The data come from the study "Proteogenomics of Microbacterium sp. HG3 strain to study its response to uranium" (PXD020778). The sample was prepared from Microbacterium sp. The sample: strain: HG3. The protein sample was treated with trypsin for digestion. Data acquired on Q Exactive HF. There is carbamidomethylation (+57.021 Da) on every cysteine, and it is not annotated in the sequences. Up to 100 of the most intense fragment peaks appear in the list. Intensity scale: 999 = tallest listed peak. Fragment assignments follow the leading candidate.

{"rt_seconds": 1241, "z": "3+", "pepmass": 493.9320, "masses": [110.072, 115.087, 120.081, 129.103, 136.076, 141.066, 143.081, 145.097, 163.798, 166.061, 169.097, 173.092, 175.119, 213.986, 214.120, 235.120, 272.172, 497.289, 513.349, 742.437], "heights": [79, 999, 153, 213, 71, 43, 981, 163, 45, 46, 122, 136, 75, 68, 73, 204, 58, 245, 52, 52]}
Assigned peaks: y1 +R (175.119), y2 +P (272.172), y8²⁺ (497.289), b2 +AA (143.081), b3 +A (214.120), y6-NH3 (742.437), a2 (115.087), internal-AT-CO (145.097), internal-AT (173.092), internal-PH (235.120), imm H (110.072), imm F (120.081)
What it could be:
1. AAATGDPHAIRFPR: good
Calculated monoisotopic mass: 1478.7742 Da
Matched intensity: 83%
Bond coverage: 5 of 13
Neutral mass: 1478.774 Da
Order not shown by the fragments: T4-D6, P7-F12